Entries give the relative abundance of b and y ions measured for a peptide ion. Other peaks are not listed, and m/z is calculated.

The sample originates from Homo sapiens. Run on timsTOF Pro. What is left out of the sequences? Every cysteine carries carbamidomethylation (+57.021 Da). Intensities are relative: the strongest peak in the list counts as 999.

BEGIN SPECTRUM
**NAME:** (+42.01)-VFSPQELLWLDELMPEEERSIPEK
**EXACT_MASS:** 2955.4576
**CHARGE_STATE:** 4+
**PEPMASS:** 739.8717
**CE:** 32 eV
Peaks
1114.069(893) "y18++"
987.511(484) "y8"
843.425(530) "b7"
494.259(999) "y8++"
473.239(870) "b4"
END SPECTRUM

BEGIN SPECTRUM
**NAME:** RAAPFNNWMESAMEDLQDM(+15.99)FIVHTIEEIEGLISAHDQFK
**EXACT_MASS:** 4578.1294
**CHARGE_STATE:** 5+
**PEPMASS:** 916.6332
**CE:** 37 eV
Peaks
1375.612(181) "b23++"
1304.584(298) "b11"
1217.552(561) "b10"
1163.608(467) "y20++"
1115.584(275) "y10"
1088.509(391) "b9"
1033.531(713) "y18++"
957.469(590) "b8"
945.479(444) "y8"
932.411(315) "b16++"
915.468(596) "y16++"
875.869(602) "b15++"
832.395(245) "y7"
808.402(579) "y14++"
771.390(999) "b7"
688.314(315) "b12++"
679.359(812) "y12++"
674.326(234) "y5"
657.347(502) "b6"
622.817(579) "y11++"
609.280(561) "b10++"
544.758(736) "b9++"
543.304(386) "b5"
479.238(777) "b8++"
422.240(573) "y3"
299.183(917) "b3"
END SPECTRUM

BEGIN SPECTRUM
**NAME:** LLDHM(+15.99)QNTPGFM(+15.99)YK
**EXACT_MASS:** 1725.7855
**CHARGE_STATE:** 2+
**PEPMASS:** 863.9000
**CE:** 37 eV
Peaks
973.445(495) "y8"
969.446(191) "b8"
758.354(434) "y6"
626.297(999) "b5"
457.212(964) "y3"
342.202(930) "b3"
END SPECTRUM

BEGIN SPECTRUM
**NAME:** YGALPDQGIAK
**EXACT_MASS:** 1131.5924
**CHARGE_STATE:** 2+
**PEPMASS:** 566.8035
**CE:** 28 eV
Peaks
969.536(195) "y10"
912.515(323) "y9"
841.478(327) "y8"
728.394(999) "y7"
631.341(628) "y6"
516.314(376) "y5"
405.213(234) "b4"
388.255(314) "y4"
292.129(477) "b3"
221.092(875) "b2"
END SPECTRUM

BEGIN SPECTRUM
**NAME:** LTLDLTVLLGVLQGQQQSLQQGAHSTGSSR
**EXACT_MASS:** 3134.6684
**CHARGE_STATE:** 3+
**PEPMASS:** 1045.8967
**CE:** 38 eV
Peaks
1290.678(180) "y25++"
1190.620(661) "y23++"
1134.078(582) "y22++"
1077.536(554) "y21++"
1039.640(474) "b10"
999.491(999) "y19++"
982.618(338) "b9"
942.949(855) "y18++"
878.920(323) "y17++"
869.534(338) "b8"
756.450(194) "b7"
614.805(783) "y12++"
494.234(956) "y10++"
443.250(546) "b4"
366.175(546) "y7++"
END SPECTRUM